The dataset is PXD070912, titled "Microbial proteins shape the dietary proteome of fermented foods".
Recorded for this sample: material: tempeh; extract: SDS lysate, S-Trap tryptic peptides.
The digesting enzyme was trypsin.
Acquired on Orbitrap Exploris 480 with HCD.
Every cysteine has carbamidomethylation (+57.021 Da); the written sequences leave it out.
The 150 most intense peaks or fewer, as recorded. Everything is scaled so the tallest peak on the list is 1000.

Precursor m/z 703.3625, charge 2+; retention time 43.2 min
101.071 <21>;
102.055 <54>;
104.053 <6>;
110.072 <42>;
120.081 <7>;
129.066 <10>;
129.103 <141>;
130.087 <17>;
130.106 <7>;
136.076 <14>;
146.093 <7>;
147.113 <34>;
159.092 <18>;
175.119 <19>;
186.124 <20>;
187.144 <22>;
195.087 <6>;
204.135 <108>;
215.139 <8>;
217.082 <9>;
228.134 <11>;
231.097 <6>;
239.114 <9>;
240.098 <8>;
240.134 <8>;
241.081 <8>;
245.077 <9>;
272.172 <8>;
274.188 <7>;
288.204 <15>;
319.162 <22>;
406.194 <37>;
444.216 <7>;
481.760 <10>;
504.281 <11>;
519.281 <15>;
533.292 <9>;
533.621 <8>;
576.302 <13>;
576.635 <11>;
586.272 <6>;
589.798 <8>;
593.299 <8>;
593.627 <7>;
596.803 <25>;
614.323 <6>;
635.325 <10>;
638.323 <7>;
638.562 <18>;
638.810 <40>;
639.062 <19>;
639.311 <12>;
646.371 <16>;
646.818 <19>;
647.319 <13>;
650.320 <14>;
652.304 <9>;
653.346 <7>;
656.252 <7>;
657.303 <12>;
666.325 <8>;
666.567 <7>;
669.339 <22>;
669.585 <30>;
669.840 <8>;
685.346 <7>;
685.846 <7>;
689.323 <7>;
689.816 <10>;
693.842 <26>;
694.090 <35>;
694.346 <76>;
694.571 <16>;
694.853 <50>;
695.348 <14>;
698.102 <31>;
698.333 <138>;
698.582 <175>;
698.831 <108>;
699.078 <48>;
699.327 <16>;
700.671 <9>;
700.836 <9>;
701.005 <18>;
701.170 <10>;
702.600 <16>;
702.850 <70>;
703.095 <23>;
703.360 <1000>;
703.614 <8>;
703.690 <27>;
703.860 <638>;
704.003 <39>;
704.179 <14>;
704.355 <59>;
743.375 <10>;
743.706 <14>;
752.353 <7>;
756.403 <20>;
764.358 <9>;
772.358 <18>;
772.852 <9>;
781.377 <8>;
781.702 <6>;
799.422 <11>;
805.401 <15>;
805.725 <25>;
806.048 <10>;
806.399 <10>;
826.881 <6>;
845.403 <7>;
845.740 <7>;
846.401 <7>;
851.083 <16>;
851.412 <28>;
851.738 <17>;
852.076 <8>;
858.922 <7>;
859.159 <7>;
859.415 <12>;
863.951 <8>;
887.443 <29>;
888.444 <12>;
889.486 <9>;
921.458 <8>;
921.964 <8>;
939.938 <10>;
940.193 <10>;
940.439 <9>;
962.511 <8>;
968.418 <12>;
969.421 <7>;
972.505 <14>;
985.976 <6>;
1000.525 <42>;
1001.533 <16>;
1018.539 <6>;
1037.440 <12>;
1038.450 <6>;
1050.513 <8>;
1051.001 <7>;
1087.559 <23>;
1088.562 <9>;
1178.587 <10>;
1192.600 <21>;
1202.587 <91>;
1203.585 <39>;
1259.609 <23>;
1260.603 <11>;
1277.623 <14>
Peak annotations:
y1	147.11
y2	204.14
y3	319.16
y4	406.19
y5	519.28
y6	650.32
y9	962.51
y9 2+	481.76
y11	1178.59
y11 2+	589.80
y12 2+	646.82
b2	228.13
b7	756.40
b8	887.44
b9	1000.53
b10	1087.56
b11	1202.59
b12	1259.61
y1-H2O	129.10
y1-NH3	130.09
y2-H2O	186.12
parent 2+	703.36
M immonium	104.05
y1-H2O iso1	130.11
y12 2+ iso1	647.32
parent 2+ iso1	703.86
b8 iso1	888.44
b9 iso1	1001.53
b10 iso1	1088.56
b11 iso1	1203.59
b12 iso1	1260.60
Proposed peptides:
* INTDRGVMLSDGK [near certain]
Elemental formula: C57H100N18O21S
Observed mass: 1404.710 Da
Probable co-eluting peptide: TISSEDKPFNLR (2+), giving y1 175.12, b2 215.14, y2 288.20, y5 646.37, y7 889.49, y8 1018.54, y10 1192.60